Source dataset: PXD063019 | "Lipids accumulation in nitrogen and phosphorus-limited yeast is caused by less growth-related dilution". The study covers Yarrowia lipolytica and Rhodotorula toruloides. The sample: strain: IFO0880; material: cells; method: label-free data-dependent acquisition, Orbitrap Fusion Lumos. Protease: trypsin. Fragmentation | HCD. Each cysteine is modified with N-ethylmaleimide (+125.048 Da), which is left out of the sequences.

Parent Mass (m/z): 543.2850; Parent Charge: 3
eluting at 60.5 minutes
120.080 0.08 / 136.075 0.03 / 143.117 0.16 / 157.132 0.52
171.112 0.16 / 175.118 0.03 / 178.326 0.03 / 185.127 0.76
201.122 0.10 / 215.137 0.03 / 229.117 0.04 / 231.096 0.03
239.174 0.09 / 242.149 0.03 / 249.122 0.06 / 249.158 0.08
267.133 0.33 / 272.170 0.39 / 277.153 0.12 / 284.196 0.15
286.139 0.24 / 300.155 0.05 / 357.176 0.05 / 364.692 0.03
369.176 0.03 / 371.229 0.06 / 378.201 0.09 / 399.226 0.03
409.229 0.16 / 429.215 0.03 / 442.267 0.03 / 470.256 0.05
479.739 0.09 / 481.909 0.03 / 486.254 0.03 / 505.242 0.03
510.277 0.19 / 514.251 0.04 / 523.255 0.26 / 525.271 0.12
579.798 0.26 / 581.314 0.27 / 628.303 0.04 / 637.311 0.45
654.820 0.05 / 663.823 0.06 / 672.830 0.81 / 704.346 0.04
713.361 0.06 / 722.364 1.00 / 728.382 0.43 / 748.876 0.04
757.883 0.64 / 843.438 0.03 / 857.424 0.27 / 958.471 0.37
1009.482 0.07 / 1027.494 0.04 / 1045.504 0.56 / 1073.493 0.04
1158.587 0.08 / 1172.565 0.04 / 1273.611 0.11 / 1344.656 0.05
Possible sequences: {"IAVADLSTEFATHPR": "confident"}
Modifications: none; Molecular formula: C72H114N20O23; Share of listed intensity explained: 86%; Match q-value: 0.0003; Protein match: THO complex subunit 2 (FGENESH: predicted gene_6.356, A0A0K3CF41); Residues: 636-650; Protein's organism: Rhodotorula toruloides; Residues whose order the peaks leave open: none
Peak identities:
immonium F 120.080
internal AV-CO 143.117
a2 157.132
internal AV 171.112
y1 175.118
b2 185.127
internal LS 201.122
internal DL 229.117
internal TE 231.096
internal AVA 242.149
y2 272.170
b3 284.196
internal VAD 286.139
internal ADL 300.155
internal AVAD 357.176
y6^2+ 364.692
y3 409.229
y7^2+ 429.215
a5 442.267
b5 470.256
y8^2+ 479.739
y13^3+ 481.909
y4 510.277
y9-H2O^2+ 514.251
y9^2+ 523.255
y10^2+ 579.798
y5 581.314
y11-H2O^2+ 628.303
y11^2+ 637.311
y12-H2O^2+ 663.823
y12^2+ 672.830
y13-H2O^2+ 713.361
y13^2+ 722.364
y6 728.382
y14-H2O^2+ 748.876
y14^2+ 757.883
y7 857.424
y8 958.471
y9-H2O 1027.494
y9 1045.504
y10 1158.587
y11 1273.611
y12 1344.656